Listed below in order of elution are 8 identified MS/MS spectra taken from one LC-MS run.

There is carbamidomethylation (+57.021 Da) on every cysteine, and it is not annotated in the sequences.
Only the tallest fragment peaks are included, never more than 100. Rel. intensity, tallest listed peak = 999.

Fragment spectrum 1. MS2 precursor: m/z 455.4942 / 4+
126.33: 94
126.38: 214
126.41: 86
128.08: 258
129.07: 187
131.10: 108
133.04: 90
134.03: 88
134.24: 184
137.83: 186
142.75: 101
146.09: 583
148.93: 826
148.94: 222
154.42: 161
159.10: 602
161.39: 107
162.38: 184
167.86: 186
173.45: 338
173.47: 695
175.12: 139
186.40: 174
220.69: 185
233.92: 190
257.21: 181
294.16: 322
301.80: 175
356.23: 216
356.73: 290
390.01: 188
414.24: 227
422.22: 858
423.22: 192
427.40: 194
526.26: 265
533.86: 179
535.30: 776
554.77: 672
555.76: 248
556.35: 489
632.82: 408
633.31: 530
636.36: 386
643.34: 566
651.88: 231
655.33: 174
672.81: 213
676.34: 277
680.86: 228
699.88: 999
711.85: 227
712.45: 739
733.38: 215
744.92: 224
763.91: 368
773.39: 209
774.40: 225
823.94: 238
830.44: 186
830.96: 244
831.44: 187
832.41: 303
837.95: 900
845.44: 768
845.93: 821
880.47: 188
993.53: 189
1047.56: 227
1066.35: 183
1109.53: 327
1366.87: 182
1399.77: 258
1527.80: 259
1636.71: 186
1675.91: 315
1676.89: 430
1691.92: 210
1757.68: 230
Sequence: QLPLSRDGYHTLQYK 99%
Ions assigned: 131.10 is z1+, 146.09 is c1+, 294.16 is z2+, 356.23 is c3+, 356.73 is c6++, 414.24 is c7++, 422.22 is z3+, 535.30 is z4+, 554.77 is z9++, 556.35 is c5+, 632.82 is z10++, 633.31 is z10++ 13C, 636.36 is z5+, 643.34 is c11++, 676.34 is z11++, 699.88 is c12++, 712.45 is c6+, 763.91 is c13++, 773.39 is z6+, 837.95 is z14++, 845.44 is c14++, 1047.56 is c9+, 1109.53 is z9+H+

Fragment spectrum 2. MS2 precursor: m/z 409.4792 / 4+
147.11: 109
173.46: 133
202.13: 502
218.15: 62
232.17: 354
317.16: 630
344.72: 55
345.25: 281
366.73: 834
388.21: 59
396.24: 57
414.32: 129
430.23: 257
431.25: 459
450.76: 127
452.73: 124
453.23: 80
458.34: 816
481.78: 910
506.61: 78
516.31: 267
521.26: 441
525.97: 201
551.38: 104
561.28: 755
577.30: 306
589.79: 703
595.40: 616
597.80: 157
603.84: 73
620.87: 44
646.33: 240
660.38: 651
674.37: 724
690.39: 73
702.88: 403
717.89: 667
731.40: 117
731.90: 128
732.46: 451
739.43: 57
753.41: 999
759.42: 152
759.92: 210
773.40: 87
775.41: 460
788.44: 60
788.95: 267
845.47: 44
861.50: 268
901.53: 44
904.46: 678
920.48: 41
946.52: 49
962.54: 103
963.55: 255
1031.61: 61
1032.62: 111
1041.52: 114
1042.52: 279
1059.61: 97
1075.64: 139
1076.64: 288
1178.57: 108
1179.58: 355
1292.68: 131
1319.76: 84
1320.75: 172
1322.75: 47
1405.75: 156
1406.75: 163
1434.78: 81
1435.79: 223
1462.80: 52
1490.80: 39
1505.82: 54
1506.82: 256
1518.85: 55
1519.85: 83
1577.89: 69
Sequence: TIIIHHETIFPDAK 99%
Ions assigned: 147.11 is y1+, 202.13 is z2+, 218.15 is y2+, 232.17 is c2+, 317.16 is z3+, 345.25 is c3+, 366.73 is c6++, 388.21 is z7++, 430.23 is y4+, 431.25 is c7++, 452.73 is z8++, 458.34 is c4+, 481.78 is c8++, 506.61 is z13+++, 521.26 is z9++, 561.28 is z5+, 577.30 is y5+, 589.79 is z10++, 595.40 is c5+, 646.33 is z11++, 660.38 is c11++, 674.37 is z6+, 690.39 is y6+, 702.88 is z12++, 717.89 is c12++, 732.46 is c6+, 753.41 is c13++, 759.42 is z13++, 759.92 is z13++ 13C, 775.41 is z7+, 861.50 is c7+, 904.46 is z8+, 962.54 is c8+, 1041.52 is z9+, 1042.52 is z9+H+, 1178.57 is z10+, 1179.58 is z10+H+, 1292.68 is z11+H+, 1319.76 is c11+, 1405.75 is z12+H+, 1406.75 is z12+H+ 13C, 1434.78 is c12+, 1505.82 is c13+

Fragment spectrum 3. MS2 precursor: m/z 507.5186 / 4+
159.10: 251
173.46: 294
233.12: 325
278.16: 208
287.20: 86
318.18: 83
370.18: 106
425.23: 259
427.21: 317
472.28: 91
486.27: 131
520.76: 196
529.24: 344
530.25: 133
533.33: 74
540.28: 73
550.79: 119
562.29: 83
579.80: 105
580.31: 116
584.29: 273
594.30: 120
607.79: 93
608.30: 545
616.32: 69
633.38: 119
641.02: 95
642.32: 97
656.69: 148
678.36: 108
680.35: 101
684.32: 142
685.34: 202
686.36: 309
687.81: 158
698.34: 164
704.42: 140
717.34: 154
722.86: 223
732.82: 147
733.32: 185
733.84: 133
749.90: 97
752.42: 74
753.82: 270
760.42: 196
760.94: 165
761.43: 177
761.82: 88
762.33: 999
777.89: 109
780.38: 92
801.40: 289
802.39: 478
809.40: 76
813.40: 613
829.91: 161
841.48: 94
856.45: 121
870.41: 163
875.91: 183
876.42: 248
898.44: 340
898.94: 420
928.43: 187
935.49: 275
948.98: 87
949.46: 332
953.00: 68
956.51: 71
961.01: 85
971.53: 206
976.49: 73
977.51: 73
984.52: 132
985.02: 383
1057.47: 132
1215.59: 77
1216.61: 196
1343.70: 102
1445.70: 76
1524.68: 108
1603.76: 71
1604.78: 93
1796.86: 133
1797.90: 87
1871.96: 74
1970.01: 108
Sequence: TQADPREPQFHAFIITR 90%
Ions assigned: 159.10 is z1+, 318.18 is c3+, 520.76 is c9++, 530.25 is c5+, 594.30 is c10++, 633.38 is z5+, 686.36 is c6+, 698.34 is c12++, 704.42 is z6+, 749.90 is z12++, 841.48 is z7+, 935.49 is c16++

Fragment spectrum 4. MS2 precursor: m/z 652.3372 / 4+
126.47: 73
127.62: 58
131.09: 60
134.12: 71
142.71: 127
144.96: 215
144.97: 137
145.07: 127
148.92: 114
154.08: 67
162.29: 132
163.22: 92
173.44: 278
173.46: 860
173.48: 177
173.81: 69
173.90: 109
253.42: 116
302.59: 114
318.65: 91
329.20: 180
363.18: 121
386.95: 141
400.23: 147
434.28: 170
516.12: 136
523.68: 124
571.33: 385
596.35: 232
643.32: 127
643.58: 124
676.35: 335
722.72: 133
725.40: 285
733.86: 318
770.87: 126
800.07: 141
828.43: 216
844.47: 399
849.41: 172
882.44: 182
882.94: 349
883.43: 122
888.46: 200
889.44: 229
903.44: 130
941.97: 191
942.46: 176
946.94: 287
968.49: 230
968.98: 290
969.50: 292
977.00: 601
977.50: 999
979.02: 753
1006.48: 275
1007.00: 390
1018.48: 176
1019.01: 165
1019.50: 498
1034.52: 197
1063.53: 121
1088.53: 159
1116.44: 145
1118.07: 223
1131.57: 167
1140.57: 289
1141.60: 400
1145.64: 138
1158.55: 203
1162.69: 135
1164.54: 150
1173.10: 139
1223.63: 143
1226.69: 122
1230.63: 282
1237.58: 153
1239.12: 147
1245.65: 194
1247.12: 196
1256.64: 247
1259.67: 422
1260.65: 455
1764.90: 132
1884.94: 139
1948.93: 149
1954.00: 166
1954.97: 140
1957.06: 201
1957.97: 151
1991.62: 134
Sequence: VFGLHSVSRGMYDGPVYEVPATPK 90%
Ions assigned: 131.09 is z1+, 329.20 is z3+, 400.23 is z4+, 434.28 is c4+, 571.33 is c5+, 596.35 is z6+, 676.35 is c12++, 725.40 is z7+, 733.86 is c13++, 844.47 is c8+, 882.44 is z16++, 882.94 is z16++ 13C, 888.46 is z8+, 941.97 is c17++, 1006.48 is c18++, 1019.01 is z19++, 1141.60 is z11+, 1239.12 is c23++, 1256.64 is z12+

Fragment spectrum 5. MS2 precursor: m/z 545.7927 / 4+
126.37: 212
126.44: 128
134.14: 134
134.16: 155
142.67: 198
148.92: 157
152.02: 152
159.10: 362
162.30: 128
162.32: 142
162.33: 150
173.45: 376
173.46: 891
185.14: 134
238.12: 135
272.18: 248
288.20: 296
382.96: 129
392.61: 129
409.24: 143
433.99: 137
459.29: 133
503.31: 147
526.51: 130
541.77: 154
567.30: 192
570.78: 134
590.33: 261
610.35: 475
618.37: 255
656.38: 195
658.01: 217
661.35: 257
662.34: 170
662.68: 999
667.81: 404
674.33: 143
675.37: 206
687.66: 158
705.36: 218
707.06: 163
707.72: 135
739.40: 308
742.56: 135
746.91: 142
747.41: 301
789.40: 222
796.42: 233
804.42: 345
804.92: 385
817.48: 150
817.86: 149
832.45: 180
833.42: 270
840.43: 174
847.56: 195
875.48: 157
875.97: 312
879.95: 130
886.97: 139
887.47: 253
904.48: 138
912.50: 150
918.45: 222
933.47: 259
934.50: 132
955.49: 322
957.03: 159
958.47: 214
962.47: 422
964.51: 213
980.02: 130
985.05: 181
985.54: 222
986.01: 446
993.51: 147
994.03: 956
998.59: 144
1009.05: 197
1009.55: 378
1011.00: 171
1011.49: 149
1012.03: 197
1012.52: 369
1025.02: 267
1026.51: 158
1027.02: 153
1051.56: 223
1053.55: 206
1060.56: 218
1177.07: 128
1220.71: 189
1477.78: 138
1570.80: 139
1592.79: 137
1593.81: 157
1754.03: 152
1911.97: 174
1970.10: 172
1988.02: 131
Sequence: M[Oxidation]KPISDQEENELVILHLR 99%
Ions assigned: 159.10 is z1+, 272.18 is z2+, 288.20 is y2+, 409.24 is z3+, 503.31 is c4+, 590.33 is c5+, 610.35 is z10++, 667.81 is c11++, 705.36 is c6+, 796.42 is z13++, 833.42 is c7+, 847.56 is z7+, 886.97 is c15++, 887.47 is c15++ 13C, 955.49 is c16++, 962.47 is c8+, 1009.05 is z17++, 1009.55 is z17++ 13C, 1012.03 is c17++, 1220.71 is z10+H+

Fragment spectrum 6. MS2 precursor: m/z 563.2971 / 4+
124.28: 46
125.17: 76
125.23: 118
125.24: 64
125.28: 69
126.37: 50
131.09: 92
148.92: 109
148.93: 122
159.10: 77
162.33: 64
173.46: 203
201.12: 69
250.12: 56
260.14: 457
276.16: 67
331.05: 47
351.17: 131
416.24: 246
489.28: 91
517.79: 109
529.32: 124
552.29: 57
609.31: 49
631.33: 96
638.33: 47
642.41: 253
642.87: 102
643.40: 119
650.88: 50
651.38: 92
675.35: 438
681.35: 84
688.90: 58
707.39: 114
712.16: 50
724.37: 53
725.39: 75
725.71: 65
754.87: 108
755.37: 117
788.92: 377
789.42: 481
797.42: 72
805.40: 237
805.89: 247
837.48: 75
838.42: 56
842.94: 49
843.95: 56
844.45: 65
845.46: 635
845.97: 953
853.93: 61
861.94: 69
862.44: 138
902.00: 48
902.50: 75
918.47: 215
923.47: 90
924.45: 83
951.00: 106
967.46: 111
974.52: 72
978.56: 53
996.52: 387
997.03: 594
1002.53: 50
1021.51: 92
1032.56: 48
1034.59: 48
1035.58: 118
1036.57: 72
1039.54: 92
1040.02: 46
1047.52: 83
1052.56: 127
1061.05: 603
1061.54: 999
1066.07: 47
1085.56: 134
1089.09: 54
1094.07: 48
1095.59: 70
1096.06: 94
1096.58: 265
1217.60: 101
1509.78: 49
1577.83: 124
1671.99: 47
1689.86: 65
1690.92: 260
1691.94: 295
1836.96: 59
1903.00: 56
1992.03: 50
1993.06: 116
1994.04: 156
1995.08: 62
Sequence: MTTNPIYEHIGYATLLREK 99%
Ions assigned: 131.09 is z1+, 250.12 is c2+, 260.14 is z2+, 276.16 is y2+, 351.17 is c3+, 416.24 is z3+, 489.28 is z8++, 517.79 is z9++, 529.32 is z4+, 609.31 is c10++, 642.41 is z5+, 642.87 is z11++, 675.35 is c6+, 707.39 is z12++, 754.87 is c13++, 755.37 is c13++ 13C, 788.92 is z13++, 789.42 is z13++ 13C, 805.40 is c14++, 838.42 is c7+, 845.46 is z14++, 845.97 is z14++ 13C, 861.94 is c15++, 862.44 is c15++ 13C, 918.47 is c16++, 951.00 is z16++, 967.46 is c8+, 978.56 is z8+H+, 996.52 is c17++, 997.03 is c17++ 13C, 1034.59 is z9+, 1035.58 is z9+H+, 1061.05 is c18++, 1061.54 is c18++ 13C, 1217.60 is c10+, 1577.83 is z13+H+, 1690.92 is z14+H+, 1691.94 is z14+H+ 13C, 1992.03 is c17+

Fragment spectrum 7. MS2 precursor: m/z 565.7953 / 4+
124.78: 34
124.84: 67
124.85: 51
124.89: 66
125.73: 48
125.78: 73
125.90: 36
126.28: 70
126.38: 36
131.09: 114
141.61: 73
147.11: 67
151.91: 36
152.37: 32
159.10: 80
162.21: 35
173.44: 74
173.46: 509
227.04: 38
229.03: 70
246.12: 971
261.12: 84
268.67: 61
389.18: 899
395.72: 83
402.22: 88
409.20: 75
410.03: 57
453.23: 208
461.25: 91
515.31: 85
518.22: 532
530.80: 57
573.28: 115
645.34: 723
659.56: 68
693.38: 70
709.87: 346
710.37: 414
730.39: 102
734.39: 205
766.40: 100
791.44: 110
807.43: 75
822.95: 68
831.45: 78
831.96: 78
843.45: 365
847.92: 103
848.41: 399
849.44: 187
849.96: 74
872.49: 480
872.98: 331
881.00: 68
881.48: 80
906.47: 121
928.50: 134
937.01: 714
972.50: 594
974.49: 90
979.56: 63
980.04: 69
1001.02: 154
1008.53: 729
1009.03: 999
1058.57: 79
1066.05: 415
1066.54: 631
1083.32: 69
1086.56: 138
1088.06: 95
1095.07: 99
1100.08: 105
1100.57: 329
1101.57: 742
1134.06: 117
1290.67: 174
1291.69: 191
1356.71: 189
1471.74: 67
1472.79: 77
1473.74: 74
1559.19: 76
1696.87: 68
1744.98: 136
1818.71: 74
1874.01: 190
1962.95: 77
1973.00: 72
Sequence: ENQEVILEEVRDFQLRDK 99%
Ions assigned: 131.09 is z1+, 147.11 is y1+, 246.12 is z2+, 261.12 is c2+, 389.18 is c3+, 395.72 is z6++, 402.22 is z3+, 453.23 is z7++, 515.31 is z4+, 518.22 is c4+, 645.34 is z10++, 709.87 is z11++, 710.37 is z11++ 13C, 766.40 is z12++, 791.44 is z6+H+, 822.95 is z13++, 843.45 is c7+, 872.49 is z14++, 906.47 is z7+H+, 937.01 is z15++, 972.50 is c8+, 1001.02 is z16++, 1008.53 is c16++, 1009.03 is c16++ 13C, 1066.05 is c17++, 1066.54 is c17++ 13C, 1356.71 is c11+, 1471.74 is c12+, 1874.01 is z15+H+

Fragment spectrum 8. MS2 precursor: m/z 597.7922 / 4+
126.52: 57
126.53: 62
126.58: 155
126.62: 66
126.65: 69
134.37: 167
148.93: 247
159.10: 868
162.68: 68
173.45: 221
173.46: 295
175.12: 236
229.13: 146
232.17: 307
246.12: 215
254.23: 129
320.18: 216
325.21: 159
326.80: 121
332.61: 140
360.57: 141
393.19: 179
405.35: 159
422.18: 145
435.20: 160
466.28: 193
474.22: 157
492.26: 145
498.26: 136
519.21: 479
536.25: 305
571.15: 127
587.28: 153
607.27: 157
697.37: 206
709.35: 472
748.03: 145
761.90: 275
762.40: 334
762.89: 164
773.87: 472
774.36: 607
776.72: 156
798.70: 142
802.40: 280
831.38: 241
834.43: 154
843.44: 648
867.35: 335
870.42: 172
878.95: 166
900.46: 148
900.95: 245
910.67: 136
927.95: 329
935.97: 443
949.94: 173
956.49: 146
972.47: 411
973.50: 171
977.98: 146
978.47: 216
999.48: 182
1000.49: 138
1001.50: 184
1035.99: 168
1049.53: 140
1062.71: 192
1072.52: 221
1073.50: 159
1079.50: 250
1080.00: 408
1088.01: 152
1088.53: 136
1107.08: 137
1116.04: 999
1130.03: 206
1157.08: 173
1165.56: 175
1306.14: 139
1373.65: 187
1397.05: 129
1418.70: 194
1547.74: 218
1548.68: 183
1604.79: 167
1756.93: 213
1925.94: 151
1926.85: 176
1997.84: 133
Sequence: TLHPVYDELFHFSVPAEACR 99%
Ions assigned: 159.10 is z1+, 175.12 is y1+, 232.17 is c2+, 466.28 is c4+, 519.21 is z4+, 709.35 is z12++, 773.87 is z13++, 802.40 is c13++, 831.38 is z14++, 843.44 is c7+, 900.46 is c15++, 935.97 is c16++, 972.47 is c8+, 1000.49 is c17++, 1079.50 is z18++, 1080.00 is z18++ 13C, 1116.04 is c19++, 1547.74 is z13+H+

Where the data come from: The sample analysed here came from Mus musculus. Recorded for this sample: run type: fraction series; strain: C57BL/6; material: cerebellum; extract: synaptosome fraction; treatment: DSSO cross-linking; fraction: SCX fraction 19. Digestion enzyme: trypsin. Tandem mass spectra were obtained on LTQ Orbitrap Elite by means of ETD fragmentation.